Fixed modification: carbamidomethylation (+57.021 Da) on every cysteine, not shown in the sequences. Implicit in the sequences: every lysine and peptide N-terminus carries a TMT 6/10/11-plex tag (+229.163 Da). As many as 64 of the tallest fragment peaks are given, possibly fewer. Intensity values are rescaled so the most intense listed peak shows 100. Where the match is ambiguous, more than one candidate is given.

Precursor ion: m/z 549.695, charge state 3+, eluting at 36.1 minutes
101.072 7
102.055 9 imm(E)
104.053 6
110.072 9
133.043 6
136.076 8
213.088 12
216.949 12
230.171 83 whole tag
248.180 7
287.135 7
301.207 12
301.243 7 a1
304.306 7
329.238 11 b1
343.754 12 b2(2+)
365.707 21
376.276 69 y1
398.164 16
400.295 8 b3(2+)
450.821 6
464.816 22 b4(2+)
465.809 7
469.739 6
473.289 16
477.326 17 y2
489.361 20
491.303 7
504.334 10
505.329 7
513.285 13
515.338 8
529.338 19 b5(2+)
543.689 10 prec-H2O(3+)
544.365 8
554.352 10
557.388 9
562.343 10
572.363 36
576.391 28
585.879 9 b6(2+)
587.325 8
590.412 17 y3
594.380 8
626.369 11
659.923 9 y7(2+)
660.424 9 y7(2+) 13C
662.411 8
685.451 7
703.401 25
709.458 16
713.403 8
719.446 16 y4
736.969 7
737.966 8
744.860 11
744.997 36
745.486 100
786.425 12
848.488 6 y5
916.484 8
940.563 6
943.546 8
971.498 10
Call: VKLEELTK (0.99)
Chemical formula: C67[13C]12H138N13[15N]3O20
Calculated mass: 1646.0587 Da
Bond coverage: 7 of 7
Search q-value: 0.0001
Precursor neutral mass: 1646.063 Da
Order taken from the database: none

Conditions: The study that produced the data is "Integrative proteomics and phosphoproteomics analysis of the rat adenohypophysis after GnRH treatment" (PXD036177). Species: Rattus norvegicus. Experimental condition: material: adenohypophysis; multiplexed conditions: negative control and GnRH (gonadorelin) treated. Digestion was done with trypsin. Recorded with HCD fragmentation (instrument: Q Exactive HF).